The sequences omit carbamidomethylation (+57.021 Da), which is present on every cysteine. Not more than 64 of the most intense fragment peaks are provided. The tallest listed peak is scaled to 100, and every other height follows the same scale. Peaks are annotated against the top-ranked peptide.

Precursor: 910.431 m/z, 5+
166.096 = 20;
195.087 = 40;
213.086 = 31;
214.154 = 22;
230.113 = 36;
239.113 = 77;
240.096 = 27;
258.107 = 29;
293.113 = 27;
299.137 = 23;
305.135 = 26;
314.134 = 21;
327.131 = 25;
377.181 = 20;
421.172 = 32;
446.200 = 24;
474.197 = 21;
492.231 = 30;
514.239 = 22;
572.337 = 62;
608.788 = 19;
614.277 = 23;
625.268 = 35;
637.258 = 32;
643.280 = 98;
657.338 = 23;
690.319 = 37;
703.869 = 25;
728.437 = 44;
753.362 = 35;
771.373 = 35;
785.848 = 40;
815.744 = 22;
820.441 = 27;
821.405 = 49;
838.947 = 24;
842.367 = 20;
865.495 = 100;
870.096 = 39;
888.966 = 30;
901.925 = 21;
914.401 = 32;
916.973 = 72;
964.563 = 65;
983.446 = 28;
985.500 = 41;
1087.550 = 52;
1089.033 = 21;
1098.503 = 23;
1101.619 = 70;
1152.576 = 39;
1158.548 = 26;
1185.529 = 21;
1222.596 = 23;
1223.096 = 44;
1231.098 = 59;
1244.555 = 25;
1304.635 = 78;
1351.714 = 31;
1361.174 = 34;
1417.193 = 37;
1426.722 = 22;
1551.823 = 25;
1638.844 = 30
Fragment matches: 572.337 = y5 | 728.437 = y6 +R | 865.495 = y7 +H | 964.563 = y8 +V | 1101.619 = y9 +H | 1351.714 = y11 +SY | 1551.823 = y13 +SL | 1638.844 = y14 +S | 916.973 = y16++ +GH | 985.500 = y17++ +H | 657.338 = y17+++ | 1087.550 = y19++ +GF | 1231.098 = y22++ +GTE | 1304.635 = y23++ +F | 870.096 = y23+++ | 1361.174 = y24++ +L | 239.113 = b2 +HT | 514.239 = b4 +QF | 643.280 = b5 +E | 771.373 = b6 +K | 983.446 = b8 +PN(deam) | 492.231 = b8++ | 1244.555 = b11 +GGF | 785.848 = b13++ +YY | 914.401 = b15++ +EQ | 1222.596 = y22-NH3++ | 625.268 = b5-H2O | 753.362 = b6-H2O | 377.181 = b6-H2O++ | 614.277 = b11-NH3++ | 195.087 = int(HG) | 213.086 = int(PN(deam)) | 230.113 = int(TQ) | 240.096 = int(EQ-H2O) | 258.107 = int(EQ) | 293.113 = int(YE) | 299.137 = int(YY-CO) | 327.131 = int(YY) | 421.172 = int(YEQ) | 474.197 = int(FYY) | 637.258 = int(PN(deam)GGFY) | 1223.096 = y22-NH3++ M+1
Putative IDs:
1) HTQFEKPN(deam)GGFYYEQLFGTEGFHGHSSLSYHVHRPTQVK: 95%
Mods: deamidation on N8; Calculated monoisotopic mass: 4547.1472 Da; Source protein: Homogentisate 1,2-dioxygenase (Fjoh_0728, A5FM05); Precursor neutral mass: 4547.119 Da; Order not fixed by the main ion series: H1-T2, Q3-F4, P7-N8, G9-F11, E14-Q15, G18-E20, G21-F22, G24-H25, S27-L28, S29-Y30, P35-K39

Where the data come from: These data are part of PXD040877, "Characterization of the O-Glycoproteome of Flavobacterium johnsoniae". The sample analysed here came from Flavobacterium johnsoniae UW101. Recorded for this sample: strain: UW101; material: soluble fraction; extract: SDS-PAGE gel bands, trypsin digest. Peptides were produced with trypsin as the protease. Instrument of acquisition: Orbitrap Fusion Lumos.